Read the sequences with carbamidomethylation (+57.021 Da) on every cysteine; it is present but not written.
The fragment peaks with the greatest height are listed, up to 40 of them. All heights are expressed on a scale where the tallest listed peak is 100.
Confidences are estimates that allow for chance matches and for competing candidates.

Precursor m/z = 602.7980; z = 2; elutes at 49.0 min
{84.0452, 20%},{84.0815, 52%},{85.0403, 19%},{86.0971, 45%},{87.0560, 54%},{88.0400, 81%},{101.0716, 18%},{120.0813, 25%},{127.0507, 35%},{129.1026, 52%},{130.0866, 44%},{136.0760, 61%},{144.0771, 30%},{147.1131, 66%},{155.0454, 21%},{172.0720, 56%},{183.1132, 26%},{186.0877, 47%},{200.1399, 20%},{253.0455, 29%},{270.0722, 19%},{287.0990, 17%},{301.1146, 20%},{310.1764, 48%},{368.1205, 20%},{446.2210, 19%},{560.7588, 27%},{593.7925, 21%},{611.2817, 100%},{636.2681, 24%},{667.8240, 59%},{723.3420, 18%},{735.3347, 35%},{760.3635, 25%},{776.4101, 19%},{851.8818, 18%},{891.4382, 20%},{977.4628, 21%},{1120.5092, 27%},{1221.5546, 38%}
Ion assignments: 88.0400 = D immonium, 147.1131 = y1, 87.0560 = N immonium, 84.0815 = K-17 immonium, 129.1026 = y1-18, 86.0971 = L/I immonium, 130.0866 = y1-17, 735.3347 = y6, 636.2681 = y5, 977.4628 = y8, 593.7925 = prec-18^2, 84.0452 = E-18 immonium, 200.1399 = a2, 101.0716 = a1
Peptide matches: {"QVEIVNDMEK": "90%"}
Modified residues: none
Monoisotopic mass: 1203.5805 Da
Share of listed intensity explained: 40%
Bond coverage: 4 of 9
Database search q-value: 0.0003
Protein match: Multidrug resistance protein, FusA/NodT family (PBR_1678, D8DVS0)
Protein positions: 187-196
Taxon: Segatella baroniae
Precursor neutral mass: 1203.581 Da
Likely interfering peptide: NGDGQITNDDRYFYK, 3+, precursor 602.61. Ions: 172.0720 = b2, 287.0990 = b3, 310.1764 = y2, 776.4101 = y5, 891.4382 = y6, 1120.5092 = y8, 1221.5546 = y9

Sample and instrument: Origin (species): Segatella baroniae B14. Proteolysis: trypsin. Instrument: Q Exactive HF (fragmentation by HCD).